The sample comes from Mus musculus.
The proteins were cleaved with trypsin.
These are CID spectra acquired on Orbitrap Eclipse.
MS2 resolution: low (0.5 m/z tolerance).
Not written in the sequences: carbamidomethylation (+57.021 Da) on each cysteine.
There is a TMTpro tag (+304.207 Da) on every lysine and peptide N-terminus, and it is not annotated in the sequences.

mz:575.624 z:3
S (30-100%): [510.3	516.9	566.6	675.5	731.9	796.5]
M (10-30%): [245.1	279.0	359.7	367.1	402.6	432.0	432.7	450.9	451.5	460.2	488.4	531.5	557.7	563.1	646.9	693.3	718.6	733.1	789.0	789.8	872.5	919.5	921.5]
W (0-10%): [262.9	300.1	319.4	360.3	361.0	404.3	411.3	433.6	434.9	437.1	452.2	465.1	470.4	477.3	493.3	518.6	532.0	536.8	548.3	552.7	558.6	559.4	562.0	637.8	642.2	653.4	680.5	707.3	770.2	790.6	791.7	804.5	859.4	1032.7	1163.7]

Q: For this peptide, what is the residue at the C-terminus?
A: Aspartate, i.e. D.

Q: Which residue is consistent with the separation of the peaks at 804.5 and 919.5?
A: The gap amounts to 115.0; the matching residue is aspartate (D) at residue mass 115.0.

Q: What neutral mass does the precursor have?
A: Mass (neutral) 1723.850 Da, computed as (m/z − 1.00728) × 3.

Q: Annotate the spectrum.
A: y2-18 at 245.1, y2 at 262.9, b1 at 404.3, b6-18(2+) at 451.5, b6(2+) at 460.2, b7(2+) at 516.9, y5 at 562.0, b9-18(2+) at 637.8, b9(2+) at 646.9, b10(2+) at 675.5, y6 at 693.3, b11(2+) at 731.9, b12(2+) at 796.5, b5 at 804.5, b6 at 919.5, y8 at 921.5, b7 at 1032.7, b8 at 1163.7

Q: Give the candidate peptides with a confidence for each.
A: VESIADLMEGLED (confidence 0.99)

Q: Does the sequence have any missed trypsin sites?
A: There are none.